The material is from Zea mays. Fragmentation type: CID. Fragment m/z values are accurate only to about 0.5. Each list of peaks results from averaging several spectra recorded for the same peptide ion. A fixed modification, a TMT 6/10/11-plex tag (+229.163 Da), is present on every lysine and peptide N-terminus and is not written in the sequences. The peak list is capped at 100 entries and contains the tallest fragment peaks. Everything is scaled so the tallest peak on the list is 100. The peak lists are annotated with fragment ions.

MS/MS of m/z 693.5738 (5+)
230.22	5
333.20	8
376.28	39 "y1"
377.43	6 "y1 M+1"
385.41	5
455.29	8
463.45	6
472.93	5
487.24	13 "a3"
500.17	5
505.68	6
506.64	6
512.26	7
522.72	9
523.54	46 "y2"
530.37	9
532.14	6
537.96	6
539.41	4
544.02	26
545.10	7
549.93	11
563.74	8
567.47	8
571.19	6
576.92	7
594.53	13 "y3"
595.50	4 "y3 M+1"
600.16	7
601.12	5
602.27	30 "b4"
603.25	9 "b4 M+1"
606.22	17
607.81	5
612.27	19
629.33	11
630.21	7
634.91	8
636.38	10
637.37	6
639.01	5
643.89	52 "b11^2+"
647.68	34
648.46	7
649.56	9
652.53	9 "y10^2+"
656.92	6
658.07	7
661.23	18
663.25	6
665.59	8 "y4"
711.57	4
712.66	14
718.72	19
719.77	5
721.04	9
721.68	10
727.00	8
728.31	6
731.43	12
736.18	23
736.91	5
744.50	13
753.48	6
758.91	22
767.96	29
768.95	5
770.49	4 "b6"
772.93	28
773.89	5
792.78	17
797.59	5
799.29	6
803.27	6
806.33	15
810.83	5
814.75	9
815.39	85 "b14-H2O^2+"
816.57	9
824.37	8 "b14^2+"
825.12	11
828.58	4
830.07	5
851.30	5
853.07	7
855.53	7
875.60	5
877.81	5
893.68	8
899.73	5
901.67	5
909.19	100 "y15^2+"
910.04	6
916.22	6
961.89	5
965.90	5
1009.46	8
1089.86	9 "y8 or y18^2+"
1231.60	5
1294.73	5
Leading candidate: DGLSPASSDQVFTLPGPDFDVPTLLAAFK
ID confidence: 90%
PTMs: only the fixed ones